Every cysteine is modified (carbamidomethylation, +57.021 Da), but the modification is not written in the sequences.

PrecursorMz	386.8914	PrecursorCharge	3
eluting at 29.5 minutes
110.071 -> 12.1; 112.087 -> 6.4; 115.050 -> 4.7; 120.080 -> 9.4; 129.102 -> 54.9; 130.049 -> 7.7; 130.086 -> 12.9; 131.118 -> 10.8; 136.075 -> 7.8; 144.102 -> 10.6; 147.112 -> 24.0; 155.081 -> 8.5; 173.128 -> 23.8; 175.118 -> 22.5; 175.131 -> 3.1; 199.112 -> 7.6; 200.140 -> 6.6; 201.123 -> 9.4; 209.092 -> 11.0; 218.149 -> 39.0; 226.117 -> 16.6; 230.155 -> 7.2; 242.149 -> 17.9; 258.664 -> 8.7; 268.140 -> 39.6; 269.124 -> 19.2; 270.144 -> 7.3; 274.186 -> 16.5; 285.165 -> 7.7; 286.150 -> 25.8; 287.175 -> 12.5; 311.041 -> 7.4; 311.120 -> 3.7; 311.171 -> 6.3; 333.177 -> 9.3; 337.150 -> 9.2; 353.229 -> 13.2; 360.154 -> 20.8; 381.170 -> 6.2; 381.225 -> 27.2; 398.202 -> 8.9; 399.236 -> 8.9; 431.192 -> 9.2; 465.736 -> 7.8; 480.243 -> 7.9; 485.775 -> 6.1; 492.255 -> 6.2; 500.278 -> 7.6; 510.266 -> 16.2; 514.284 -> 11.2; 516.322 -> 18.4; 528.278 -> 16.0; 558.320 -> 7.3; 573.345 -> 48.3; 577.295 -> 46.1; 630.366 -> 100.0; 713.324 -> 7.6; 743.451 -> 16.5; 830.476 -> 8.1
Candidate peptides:
  IQSSLGGK(gg)VR | secure
Modifications: a diglycine remnant of ubiquitin on K8
Error: +0.6 ppm
Share of listed intensity explained: 32%
Bond coverage: 8 of 9
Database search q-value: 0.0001
Measured neutral mass: 1157.652 Da
Order not fixed by the main ion series: I1-Q2
Ion assignments:
* 175.118 = y1
* 274.186 = y2
* 516.322 = y3
* 258.664 = y3²⁺
* 573.345 = y4
* 287.175 = y4²⁺
* 630.366 = y5
* 743.451 = y6
* 830.476 = y7
* 242.149 = b2
* 514.284 = y9-H2O²⁺
* 311.171 = b3-H2O
* 398.202 = b4-H2O
* 112.087 = imm. R-NH3
Probable co-eluting peptide: ERIEAQNKPFDAK/4 at m/z 387.21, with y1 147.112, y2 218.149, b2 286.150, y3 333.177, b3 399.236, y4 480.243, b4 528.278, y5 577.295

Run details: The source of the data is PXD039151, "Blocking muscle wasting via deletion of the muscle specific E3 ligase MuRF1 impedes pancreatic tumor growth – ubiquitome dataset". Origin (species): Mus musculus. The sample: material: tibialis anterior muscle (pooled); extract: diGly (K-ε-GG) ubiquitin remnant peptide enrichment. Digest: trypsin. The peptide ions were fragmented by HCD; the mass spectrometer was Orbitrap Fusion Lumos.